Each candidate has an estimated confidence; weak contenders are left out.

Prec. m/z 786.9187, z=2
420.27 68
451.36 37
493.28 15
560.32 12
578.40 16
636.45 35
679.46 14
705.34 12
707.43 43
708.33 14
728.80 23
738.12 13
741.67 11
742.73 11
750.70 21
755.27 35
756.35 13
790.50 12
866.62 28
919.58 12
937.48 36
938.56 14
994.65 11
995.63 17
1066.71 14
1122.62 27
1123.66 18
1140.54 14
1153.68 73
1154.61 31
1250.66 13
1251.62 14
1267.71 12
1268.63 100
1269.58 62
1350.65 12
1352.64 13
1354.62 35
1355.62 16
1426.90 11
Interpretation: (itraq8)-DSAETEGQK(itraq8)
Reliability: secure
PTMs: an iTRAQ 8-plex tag on the N-terminus and an iTRAQ 8-plex tag on K9 | Molecular formula: C51[13C]14H109N17[15N]2O25 | Bond coverage: 7 of 8 | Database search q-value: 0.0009 | Observed mass: 1571.823 Da | Order not fixed by the main ion series: T5-E6
Fragment matches: 420.27 = b1; 451.36 = y1; 560.32 = b3-H2O; 578.40 = b3; 636.45 = y3; 679.46 = a4; 707.43 = b4; 708.33 = b4 isotope; 790.50 = b5-H2O; 866.62 = y5; 919.58 = b6-H2O; 937.48 = b6; 938.56 = b6 isotope; 994.65 = b7; 995.63 = y6; 1066.71 = y7; 1122.62 = b8; 1123.66 = b8 isotope; 1153.68 = y8; 1154.61 = y8 isotope

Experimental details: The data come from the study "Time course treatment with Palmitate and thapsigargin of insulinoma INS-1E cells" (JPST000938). Taxonomy: Rattus rattus. Recorded for this sample: material: INS-1E insulinoma cells; strain: INS-1E. Digestion: trypsin. Fragmentation by CID; spectra measured on LTQ Orbitrap Velos. Fragments were measured at unit resolution, so match them within 0.5 m/z.